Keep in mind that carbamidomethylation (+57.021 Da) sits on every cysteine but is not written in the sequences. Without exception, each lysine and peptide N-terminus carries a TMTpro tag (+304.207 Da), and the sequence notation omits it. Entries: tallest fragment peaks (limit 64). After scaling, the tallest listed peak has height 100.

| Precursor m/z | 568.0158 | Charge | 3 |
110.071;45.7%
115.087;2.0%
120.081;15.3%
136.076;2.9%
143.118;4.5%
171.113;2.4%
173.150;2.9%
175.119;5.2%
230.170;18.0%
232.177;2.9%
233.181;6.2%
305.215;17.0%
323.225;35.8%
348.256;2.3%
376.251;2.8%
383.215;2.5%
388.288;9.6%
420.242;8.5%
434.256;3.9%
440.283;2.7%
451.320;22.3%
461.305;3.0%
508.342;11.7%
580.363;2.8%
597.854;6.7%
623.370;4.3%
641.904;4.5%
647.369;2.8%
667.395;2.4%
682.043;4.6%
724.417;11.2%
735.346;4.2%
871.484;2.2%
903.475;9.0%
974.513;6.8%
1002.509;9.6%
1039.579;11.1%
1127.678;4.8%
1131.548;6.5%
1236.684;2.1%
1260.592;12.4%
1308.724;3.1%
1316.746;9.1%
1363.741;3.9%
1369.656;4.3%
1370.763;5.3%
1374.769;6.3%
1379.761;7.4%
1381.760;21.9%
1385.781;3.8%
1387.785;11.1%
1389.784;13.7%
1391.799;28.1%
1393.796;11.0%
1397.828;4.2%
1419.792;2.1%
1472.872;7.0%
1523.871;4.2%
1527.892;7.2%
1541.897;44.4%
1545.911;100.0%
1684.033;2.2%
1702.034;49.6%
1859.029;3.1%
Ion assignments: 451.320 y1 +K, 508.342 y2 +G, 623.370 y3 +D, 641.904 y6²⁺ +LNK, 420.242 b1 +D, 647.369 b3 +LN, 597.854 b5²⁺ +KD, 1702.034 parent, 305.215 cleaved tag
Best match: DLNKDGK - 90%
Explained intensity: 18%
Bond coverage: 5 of 6
Stretches of unproven order: L2-N3

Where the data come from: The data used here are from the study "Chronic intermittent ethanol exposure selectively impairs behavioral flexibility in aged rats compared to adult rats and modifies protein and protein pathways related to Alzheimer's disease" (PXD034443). The sample analysed here came from Rattus norvegicus. The sample: material: hippocampus; time: young adult (8 weeks old at start); tmt mix: ethanol gavage and water gavage rats; fraction: 6. The proteins were cleaved with trypsin. The instrument used was Q Exactive HF.